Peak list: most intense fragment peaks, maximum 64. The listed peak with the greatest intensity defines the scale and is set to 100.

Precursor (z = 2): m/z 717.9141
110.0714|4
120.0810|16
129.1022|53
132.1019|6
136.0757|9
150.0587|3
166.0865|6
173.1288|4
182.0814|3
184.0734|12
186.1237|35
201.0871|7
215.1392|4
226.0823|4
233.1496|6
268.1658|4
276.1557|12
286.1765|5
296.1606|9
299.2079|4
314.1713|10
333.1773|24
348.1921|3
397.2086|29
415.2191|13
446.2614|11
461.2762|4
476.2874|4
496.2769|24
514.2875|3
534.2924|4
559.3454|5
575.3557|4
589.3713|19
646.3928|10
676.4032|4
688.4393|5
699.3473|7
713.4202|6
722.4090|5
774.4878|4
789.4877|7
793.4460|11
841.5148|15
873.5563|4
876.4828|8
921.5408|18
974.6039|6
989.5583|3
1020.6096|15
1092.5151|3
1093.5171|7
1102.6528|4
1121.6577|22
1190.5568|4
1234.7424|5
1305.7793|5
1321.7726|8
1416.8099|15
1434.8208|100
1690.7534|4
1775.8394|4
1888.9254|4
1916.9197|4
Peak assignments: 276.1557 -> y2+, 333.1773 -> y3+, 446.2614 -> y4+, 559.3454 -> y5+, 722.4090 -> y6+, 793.4460 -> y7+, 921.5408 -> y8+, 461.2762 -> y8++, 1020.6096 -> y9+, 1121.6577 -> y10+, 1234.7424 -> y11+, 1321.7726 -> y12+, 201.0871 -> b2+, 314.1713 -> b3+, 415.2191 -> b4+, 514.2875 -> b5+, 713.4202 -> b7+, 876.4828 -> b8+, 989.5583 -> b9+, 1102.6528 -> b10+, 296.1606 -> b3-H2O+, 397.2086 -> b4-H2O+, 496.2769 -> b5-H2O+, 286.1765 -> a3+, 1434.8208 -> prec+, 186.1237 -> internal GK, 215.1392 -> internal LT, 299.2079 -> internal VKA, 348.1921 -> internal AYL, 476.2874 -> internal KAYL, 136.0757 -> Y immonium
ID: [Acetyl]-ASLTVKAYLLGKE
Probability: 99%
Chemical formula: C66H111N15O20
Intensity explained: 62%
Bonds covered: 11 of 12
From protein: Sequestosome-1 (SQSTM1, Q13501)
Position in protein: 2-14
Precursor neutral mass: 1433.814 Da
Stretches of unproven order: K12-E13

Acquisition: The study covers Homo sapiens and Human immunodeficiency virus 1. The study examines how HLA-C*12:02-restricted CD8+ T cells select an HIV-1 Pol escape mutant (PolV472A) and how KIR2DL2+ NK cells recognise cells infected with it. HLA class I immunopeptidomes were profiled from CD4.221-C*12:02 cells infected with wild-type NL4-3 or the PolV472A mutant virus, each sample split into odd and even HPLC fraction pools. Conditions of this sample: strain: CD4.221-C*12:02; material: B lymphoblastoid cells; treatment: HIV-1 NL4-3 PolV472A infection; genotype: virus Pol V472A mutant; time: 3 days post infection; extract: HLA class I peptides (W6/32 immunoprecipitation); fraction: even fraction pool. Was there a digestion step? No, the peptides were measured without protease treatment. The experiment used Q Exactive HF as its mass spectrometer.